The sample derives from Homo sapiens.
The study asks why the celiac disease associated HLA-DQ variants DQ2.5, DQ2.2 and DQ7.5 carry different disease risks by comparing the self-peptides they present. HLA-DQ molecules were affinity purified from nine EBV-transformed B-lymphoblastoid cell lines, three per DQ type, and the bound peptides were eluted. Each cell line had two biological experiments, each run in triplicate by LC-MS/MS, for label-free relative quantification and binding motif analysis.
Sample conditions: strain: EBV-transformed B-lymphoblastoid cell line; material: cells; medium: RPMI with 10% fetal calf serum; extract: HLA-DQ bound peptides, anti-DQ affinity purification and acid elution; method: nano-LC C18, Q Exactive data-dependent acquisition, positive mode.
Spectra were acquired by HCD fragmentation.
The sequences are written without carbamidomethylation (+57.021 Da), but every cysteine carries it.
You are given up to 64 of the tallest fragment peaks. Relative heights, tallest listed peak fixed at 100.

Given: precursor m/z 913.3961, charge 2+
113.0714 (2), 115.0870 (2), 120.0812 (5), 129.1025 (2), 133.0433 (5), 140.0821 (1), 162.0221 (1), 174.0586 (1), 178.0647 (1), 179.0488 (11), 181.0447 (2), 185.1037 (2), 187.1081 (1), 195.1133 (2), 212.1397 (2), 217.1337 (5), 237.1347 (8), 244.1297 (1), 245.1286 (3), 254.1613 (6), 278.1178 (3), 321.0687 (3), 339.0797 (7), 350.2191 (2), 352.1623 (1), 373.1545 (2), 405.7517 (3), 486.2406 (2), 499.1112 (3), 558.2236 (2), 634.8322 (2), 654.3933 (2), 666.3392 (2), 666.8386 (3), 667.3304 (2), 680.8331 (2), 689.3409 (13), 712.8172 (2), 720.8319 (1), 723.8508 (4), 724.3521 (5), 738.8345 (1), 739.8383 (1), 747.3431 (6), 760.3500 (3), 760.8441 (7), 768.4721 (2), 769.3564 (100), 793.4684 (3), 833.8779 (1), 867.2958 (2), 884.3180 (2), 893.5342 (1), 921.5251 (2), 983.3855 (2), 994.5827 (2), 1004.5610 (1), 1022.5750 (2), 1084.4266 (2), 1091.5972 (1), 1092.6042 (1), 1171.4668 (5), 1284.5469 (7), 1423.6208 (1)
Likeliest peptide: (ac)-MDPRLSTVRQTCCC 0.99
Modifications: acetylation on the N-terminus
Formula: C70H120N24O25S4
Calculated monoisotopic mass: 1824.7739 Da
Bond coverage: 11 of 13
Organism: Homo sapiens
Observed mass: 1824.778 Da
Residues the ladder does not order: R9-T11
Matched peaks: 179.0488: y_1, 339.0797: y_2, 499.1112: y_3, 884.3180: y_6, 983.3855: y_7, 1084.4266: y_8, 1171.4668: y_9, 1284.5469: y_10, 720.8319: y_11 2+, 769.3564: y_12 2+, 174.0586: b_1, 321.0687: y_2-H2O, 867.2958: y_6-NH3, 1423.6208: y_11-NH3, 760.3500: y_12-H2O 2+, 760.8441: y_12-NH3 2+, 724.3521: b_6-H2O, 254.1613: int. PR, 654.3933: int. PRLSTV, 133.0433: C(cam) immonium